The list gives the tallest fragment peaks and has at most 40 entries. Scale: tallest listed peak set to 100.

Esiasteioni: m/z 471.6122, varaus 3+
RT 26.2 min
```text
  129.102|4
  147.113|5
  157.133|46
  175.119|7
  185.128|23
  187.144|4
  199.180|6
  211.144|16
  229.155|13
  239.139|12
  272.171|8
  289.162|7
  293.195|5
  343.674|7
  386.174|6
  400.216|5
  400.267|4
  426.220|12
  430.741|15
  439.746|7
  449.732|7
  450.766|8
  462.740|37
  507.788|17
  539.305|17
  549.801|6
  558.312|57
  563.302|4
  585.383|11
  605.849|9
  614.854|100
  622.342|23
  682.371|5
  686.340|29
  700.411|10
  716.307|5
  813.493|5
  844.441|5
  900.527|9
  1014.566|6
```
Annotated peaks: 175.119 y1 +R, 272.171 y2 +P, 400.267 y3 +K, 585.383 y4 +K(cam), 293.195 y4^2+, 700.411 y5 +D, 813.493 y6 +L, 900.527 y7 +S, 450.766 y7^2+, 1014.566 y8 +N, 507.788 y8^2+, 558.312 y9^2+ +T, 614.854 y10^2+ +L, 185.128 b2 +AL, 549.801 y9-NH3^2+, 605.849 y10-H2O^2+, 157.133 a2
Assignment: ALLTNSLDK(cam)KPR
Estimated confidence: 85%
Could also be: nothing close
Formula: C61H109N19O19
Calculated monoisotopic mass: 1411.8147 Da
Intensity explained: 57%
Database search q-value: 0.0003
Protein match: Condensin complex subunit dpy-26 (dpy-26, G5EGE9)
Position in protein: 329-340
Protein's organism: Caenorhabditis elegans

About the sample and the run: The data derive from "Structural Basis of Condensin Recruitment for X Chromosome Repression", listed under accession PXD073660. The sample analysed here came from Caenorhabditis elegans. Protease for the digest: trypsin. Acquisition was done on Orbitrap Ascend.